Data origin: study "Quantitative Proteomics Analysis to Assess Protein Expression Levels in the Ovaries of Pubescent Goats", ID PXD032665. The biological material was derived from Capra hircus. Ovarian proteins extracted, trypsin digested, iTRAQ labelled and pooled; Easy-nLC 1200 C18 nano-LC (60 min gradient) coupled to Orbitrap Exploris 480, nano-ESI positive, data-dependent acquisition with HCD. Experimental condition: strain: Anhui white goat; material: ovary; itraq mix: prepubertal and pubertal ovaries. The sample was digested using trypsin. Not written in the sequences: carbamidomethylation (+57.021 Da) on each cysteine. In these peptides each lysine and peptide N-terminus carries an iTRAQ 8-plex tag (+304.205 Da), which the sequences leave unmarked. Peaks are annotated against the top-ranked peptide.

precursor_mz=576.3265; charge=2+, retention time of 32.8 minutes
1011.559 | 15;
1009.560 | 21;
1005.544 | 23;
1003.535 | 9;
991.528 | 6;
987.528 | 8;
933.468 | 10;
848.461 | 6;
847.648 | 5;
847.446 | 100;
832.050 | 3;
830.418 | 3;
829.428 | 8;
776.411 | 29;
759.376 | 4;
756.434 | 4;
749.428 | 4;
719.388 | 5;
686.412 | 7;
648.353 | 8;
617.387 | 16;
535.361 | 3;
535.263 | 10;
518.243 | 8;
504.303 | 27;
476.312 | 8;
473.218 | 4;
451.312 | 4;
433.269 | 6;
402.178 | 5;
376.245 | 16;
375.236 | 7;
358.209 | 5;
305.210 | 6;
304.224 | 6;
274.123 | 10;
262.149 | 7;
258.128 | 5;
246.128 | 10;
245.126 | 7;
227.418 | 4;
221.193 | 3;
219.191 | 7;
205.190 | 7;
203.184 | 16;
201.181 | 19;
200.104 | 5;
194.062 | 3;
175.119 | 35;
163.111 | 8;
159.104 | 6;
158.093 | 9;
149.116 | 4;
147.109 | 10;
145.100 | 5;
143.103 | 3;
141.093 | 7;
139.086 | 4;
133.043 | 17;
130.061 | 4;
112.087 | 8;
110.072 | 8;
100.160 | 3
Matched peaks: [(175.119, "y1 +R"), (262.149, "y2 +S"), (375.236, "y3 +L"), (535.263, "y4 +C"), (648.353, "y5 +L"), (719.388, "y6 +A"), (776.411, "y7 +G"), (376.245, "b1 +A"), (433.269, "b2 +G"), (504.303, "b3 +A"), (617.387, "b4 +L"), (158.093, "y1-NH3"), (245.126, "y2-NH3"), (358.209, "y3-NH3"), (518.243, "y4-NH3"), (759.376, "y7-NH3"), (476.312, "a3"), (402.178, "int. GALC"), (112.087, "imm. R-NH3"), (133.043, "imm. C(cam)"), (305.210, "whole tag")]
Putative IDs:
1. AGALCLSR	high, 99%
Mass error: -4.4 ppm
Share of listed intensity explained: 38%
Cleavages seen: 7 of 7
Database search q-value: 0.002